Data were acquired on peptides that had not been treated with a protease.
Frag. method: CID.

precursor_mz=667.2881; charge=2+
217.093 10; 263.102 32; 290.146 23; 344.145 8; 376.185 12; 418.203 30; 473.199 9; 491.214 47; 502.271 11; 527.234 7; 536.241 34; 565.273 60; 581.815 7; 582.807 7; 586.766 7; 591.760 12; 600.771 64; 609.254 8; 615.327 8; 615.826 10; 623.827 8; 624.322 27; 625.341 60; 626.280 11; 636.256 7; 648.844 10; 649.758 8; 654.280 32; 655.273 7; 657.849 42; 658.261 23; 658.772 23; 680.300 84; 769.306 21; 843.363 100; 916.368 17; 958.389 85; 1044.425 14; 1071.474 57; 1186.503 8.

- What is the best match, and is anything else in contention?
  FDLDYDFQRD 0.99

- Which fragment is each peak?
  843.363 [y6+]; 958.389 [y7+]; 680.300 [y5+]; 600.771 [b9++]; 565.273 [y4+]; 1071.474 [y8+]; 491.214 [b4+]; 536.241 [y8++]; 654.280 [b5+]; 263.102 [b2+]; 418.203 [y3+]; 658.772 [prec-NH3++]; 290.146 [y2+]; 769.306 [b6+]; 916.368 [b7+]; 1044.425 [b8+]; 376.185 [b3+]; 591.760 [b9-H2O++]; 626.280 [a5+]; 473.199 [b4-H2O+]; 344.145 [internal DLD]; 1186.503 [y9+]; 527.234 [y8-H2O++]